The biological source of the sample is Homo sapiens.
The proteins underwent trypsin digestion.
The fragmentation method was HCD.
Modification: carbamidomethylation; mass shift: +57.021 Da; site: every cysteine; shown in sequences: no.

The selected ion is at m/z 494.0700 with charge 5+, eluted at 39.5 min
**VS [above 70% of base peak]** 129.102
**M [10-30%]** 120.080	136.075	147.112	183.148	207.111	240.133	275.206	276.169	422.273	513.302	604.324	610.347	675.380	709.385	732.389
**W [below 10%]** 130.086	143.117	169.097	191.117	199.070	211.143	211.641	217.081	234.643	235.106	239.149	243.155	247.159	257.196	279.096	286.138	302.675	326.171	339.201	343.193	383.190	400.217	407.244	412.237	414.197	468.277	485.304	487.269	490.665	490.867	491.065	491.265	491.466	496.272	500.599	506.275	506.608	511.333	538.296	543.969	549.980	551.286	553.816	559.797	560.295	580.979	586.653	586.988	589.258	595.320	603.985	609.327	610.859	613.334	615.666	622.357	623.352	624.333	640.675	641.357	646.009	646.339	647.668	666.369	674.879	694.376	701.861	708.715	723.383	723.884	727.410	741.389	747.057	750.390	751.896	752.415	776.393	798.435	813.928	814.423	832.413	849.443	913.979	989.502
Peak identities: 147.112 y1, 275.206 y2, 422.273 y3, 211.641 y3^2, 247.159 y4^2, 622.357 y5, 709.385 y6, 553.816 y9^2, 407.244 y10^3, 674.879 y11^2, 732.389 y12^2, 813.928 y13^2, 849.443 y14^2, 609.327 y15^3, 708.715 y18^3, 747.057 y19^3, 343.193 b3, 400.217 b4, 513.302 b5, 641.357 b6, 559.797 b10^2, 506.275 b13^3, 543.969 b14^3, 586.653 b15^3, 615.666 b16^3, 129.102 y1-18, 130.086 y1-17, 257.196 y2-18, 302.675 y5-18^2, 666.369 y11-17^2, 723.383 y12-18^2, 723.884 y12-17^2, 211.143 b2-17, 326.171 b3-17, 383.190 b4-17, 496.272 b5-17, 623.352 b6-18, 624.333 b6-17, 752.415 b7-17, 412.237 b8-17^2, 551.286 b10-17^2, 750.390 b13-17^2, 913.979 b16-18^2, 485.304 a5, 490.665 prec-17^5, 199.070 int(SE-18), 207.111 int(AY-28), 217.081 int(SE), 235.106 int(AY), 276.169 int(FK), 279.096 int(YD), 286.138 int(DGI), 414.197 int(DGIQ), 511.333 int(LRLQ), 120.080 imm. F, 136.075 imm. Y, 490.867 prec-17^5 13C, 491.065 prec-17^5 13C2, 491.265 prec-17^5 13C3, 506.608 b13^3 13C, 560.295 b10^2 13C, 586.988 b15^3 13C, 675.380 y11^2 13C, 814.423 y13^2 13C
Best hit: KVDGIQKAYDELRLQSEAFKK - very strong, 99%
Theoretical neutral mass: 2465.3278 Da; Precursor error: -5.8 ppm; Intensity explained: 76%; Cleavages seen: 19 of 20; Residues whose order the peaks leave open: K1-V2